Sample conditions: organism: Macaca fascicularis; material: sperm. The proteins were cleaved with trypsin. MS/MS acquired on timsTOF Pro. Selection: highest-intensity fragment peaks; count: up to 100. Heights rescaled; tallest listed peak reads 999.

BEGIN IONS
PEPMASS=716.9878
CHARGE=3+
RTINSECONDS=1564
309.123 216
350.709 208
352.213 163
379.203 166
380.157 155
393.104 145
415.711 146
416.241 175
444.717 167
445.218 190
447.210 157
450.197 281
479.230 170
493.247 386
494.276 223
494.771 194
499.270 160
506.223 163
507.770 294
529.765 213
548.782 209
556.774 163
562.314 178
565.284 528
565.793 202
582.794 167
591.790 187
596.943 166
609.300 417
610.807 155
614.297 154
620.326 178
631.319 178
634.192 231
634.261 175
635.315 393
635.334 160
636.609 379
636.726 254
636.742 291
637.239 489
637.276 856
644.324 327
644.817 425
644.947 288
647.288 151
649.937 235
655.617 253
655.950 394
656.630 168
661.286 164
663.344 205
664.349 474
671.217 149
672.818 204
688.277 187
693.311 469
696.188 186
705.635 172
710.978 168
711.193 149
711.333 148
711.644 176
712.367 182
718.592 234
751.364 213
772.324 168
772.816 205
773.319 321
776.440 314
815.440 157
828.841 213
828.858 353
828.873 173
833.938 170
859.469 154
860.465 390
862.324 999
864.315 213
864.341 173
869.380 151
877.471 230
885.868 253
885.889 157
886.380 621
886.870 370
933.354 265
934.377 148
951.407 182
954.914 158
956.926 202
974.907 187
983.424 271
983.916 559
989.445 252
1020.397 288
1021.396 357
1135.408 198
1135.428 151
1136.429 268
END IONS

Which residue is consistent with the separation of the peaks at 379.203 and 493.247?
The gap comes to 114.044. The residue that fits is asparagine (N), residue mass 114.043.

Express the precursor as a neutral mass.
By the relation M = (m/z − 1.00728) × 3, M is 2147.942 Da.

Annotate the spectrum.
[(862.324, "y6"), (933.354, "y7 +A"), (1020.397, "y8 +S"), (1135.428, "y9 +D"), (636.742, "y10^2+ +H"), (772.324, "y13^2+ +GLT"), (828.873, "y14^2+ +L"), (885.889, "y15^2+ +N"), (636.609, "y16^3+ +H"), (655.617, "y17^3+ +G"), (693.311, "y18^3+ +L"), (379.203, "b4"), (493.247, "b5 +N"), (663.344, "b7 +LG"), (776.440, "b8 +L"), (877.471, "b9 +T"), (507.770, "b10^2+ +H"), (565.284, "b11^2+ +D"), (644.324, "b13^2+ +SA"), (859.469, "b9-18"), (860.465, "b9-17"), (499.270, "b10-17^2+"), (556.774, "b11-17^2+"), (635.315, "b13-18^2+"), (710.978, "parent-18^3+"), (711.333, "parent-17^3+"), (655.950, "y17^3+ 13C"), (1021.396, "y8 13C")]

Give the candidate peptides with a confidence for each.
- ALGHNLGLTHDSAGC[+57.0215]YC[+57.0215]FR - very high